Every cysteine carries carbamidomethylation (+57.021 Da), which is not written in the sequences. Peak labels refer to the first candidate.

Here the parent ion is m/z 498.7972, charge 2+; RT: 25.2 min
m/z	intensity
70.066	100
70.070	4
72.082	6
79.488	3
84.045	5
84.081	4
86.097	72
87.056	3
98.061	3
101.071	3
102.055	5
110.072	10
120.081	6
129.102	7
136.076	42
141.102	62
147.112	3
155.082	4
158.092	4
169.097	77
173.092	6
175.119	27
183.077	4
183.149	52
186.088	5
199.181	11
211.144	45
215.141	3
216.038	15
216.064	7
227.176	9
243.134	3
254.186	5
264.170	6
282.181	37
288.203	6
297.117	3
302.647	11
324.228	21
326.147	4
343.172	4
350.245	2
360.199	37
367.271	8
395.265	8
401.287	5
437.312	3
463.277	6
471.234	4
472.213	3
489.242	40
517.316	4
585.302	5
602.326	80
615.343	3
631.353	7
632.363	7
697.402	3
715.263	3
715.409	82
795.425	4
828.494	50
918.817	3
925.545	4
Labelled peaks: y1 +R = 175.119, y3 +GQ = 360.199, y4 +E = 489.242, y5 +L = 602.326, y6 +L = 715.409, y7 +L = 828.494, y8 +P = 925.545, y8++ = 463.277, b2 +AP = 169.097, b3 +L = 282.181, b4 +L = 395.265, y1-NH3 = 158.092, y3-NH3 = 343.172, y4-H2O = 471.234, y4-NH3 = 472.213, y5-NH3 = 585.302, y6-H2O = 697.402, b3-H2O = 264.170, a2 = 141.102, a3 = 254.186, a4 = 367.271, int PL-CO = 183.149, int GQ = 186.088, int LL-CO = 199.181, int PL = 211.144, int LE-CO = 215.141, int LL = 227.176, int LE = 243.134, int PLL = 324.228, int PLLL = 437.312, P immonium = 70.066, E-H2O immonium = 84.045, L/I immonium = 86.097, Q immonium = 101.071, E immonium = 102.055
Sequence: APLLLEGQR, probability 0.99
Precursor error: +3.5 ppm
Explained intensity: 82%
Cleavages seen: 7 of 8
Taxon: Echinococcus multilocularis
Neutral mass: 995.580 Da

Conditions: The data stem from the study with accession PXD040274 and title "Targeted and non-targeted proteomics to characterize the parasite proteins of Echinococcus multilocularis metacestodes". Biological source: Echinococcus multilocularis. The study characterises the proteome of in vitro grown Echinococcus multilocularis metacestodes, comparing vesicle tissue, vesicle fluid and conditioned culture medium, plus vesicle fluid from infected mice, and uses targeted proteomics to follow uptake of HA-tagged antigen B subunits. Sample conditions: material: metacestode vesicle tissue; method: nanoLC C18, Q Exactive, data-dependent label-free. The digest was prepared with trypsin. Which fragmentation method? HCD.